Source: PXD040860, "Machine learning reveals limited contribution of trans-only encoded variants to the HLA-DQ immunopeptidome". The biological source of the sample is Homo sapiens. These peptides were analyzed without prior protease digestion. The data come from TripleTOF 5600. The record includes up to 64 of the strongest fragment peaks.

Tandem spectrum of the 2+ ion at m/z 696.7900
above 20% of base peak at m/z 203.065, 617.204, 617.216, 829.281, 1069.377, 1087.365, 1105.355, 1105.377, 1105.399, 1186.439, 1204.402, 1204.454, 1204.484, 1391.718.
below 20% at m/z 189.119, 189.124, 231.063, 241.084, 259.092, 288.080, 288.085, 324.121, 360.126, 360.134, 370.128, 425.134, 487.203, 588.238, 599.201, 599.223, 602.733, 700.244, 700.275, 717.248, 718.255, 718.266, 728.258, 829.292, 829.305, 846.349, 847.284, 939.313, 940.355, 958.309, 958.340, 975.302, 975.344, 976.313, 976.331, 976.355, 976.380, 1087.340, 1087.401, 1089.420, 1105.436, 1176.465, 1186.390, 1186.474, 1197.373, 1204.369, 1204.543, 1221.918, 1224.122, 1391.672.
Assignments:
* 189.124 = y2+ +VA
* 231.063 = b2+ +DD
* 288.085 = b3+ +G
* 617.204 = b6+ +AEE
* 718.255 = b7+ +T
* 847.284 = b8+ +E
* 976.331 = b9+ +E
* 1105.377 = b10+ +E
* 1204.454 = b11+ +V
* 599.201 = b6-H2O+
* 700.244 = b7-H2O+
* 829.281 = b8-H2O+
* 958.340 = b9-H2O+
* 1087.365 = b10-H2O+
* 1186.439 = b11-H2O+
* 203.065 = a2+
* 1176.465 = a11+
* 487.203 = internal EEEV
Proposed sequence: DDGAEETEEEVVA (high)
Modified residues: none
Theoretical neutral mass: 1391.5576 Da
Precursor mass error: +5.6 ppm
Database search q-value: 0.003
Protein match: SPARC (SPARC, P09486)
Organism: Homo sapiens
Measured neutral mass: 1391.565 Da
Order not shown by the fragments: A4-E6, V12-A13